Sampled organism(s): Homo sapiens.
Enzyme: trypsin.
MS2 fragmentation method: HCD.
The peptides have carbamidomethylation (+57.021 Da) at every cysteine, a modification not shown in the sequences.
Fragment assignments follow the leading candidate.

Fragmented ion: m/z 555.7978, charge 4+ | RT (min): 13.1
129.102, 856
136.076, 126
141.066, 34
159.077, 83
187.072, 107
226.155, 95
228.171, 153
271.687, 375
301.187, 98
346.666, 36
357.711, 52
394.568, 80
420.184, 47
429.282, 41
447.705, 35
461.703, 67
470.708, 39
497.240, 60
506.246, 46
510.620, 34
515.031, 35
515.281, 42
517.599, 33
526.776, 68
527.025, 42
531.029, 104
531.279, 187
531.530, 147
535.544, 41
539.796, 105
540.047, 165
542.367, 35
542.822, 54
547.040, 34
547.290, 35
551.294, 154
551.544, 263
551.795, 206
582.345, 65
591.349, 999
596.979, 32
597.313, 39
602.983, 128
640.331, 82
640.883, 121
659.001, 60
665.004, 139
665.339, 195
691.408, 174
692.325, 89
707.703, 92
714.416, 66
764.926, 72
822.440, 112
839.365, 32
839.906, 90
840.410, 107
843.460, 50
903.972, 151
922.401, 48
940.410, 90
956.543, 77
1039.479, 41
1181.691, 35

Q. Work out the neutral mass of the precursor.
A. 2219.162 Da, obtained as 4 × (m/z − 1.00728).

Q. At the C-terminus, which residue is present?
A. K, lysine.

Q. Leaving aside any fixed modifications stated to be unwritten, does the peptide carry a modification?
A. Yes - oxidation on M7.

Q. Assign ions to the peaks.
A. 129.102 = y1-H2O; 136.076 = imm(Y); 159.077 = int GE-CO; 187.072 = int GE; 226.155 = y2-H2O; 228.171 = b2; 271.687 = y5++; 301.187 = y3; 346.666 = b6++; 357.711 = y7++; 394.568 = y11+++; 420.184 = b7++; 429.282 = y4; 461.703 = b8-H2O++; 470.708 = b8++; 531.029 = y19++++; 531.279 = y19++++ 13C; 531.530 = y19++++ 13C2; 539.796 = parent-CH4SO++++; 540.047 = parent-CH4SO++++ 13C; 542.367 = y5; 542.822 = y10++; 551.294 = parent-H2O++++; 551.544 = parent-NH3++++; 551.795 = parent-NH3++++ 13C; 582.345 = y11-H2O++; 591.349 = y11++; 602.983 = y16+++; 640.331 = int PKLEGD; 640.883 = y12++; 665.004 = y18+++; 665.339 = y18+++ 13C; 691.408 = y13++; 692.325 = b6; 707.703 = y19+++; 714.416 = y7; 764.926 = y14++; 822.440 = y15++; 839.365 = b7; 839.906 = b15++; 840.410 = b15++ 13C; 843.460 = y8; 903.972 = y16++; 922.401 = b8-H2O; 940.410 = b8; 956.543 = y9; 1039.479 = b9; 1181.691 = y11

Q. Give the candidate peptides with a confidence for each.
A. VKGEYDM(ox)TVPKLEGDLKGPK
Conf.: 99%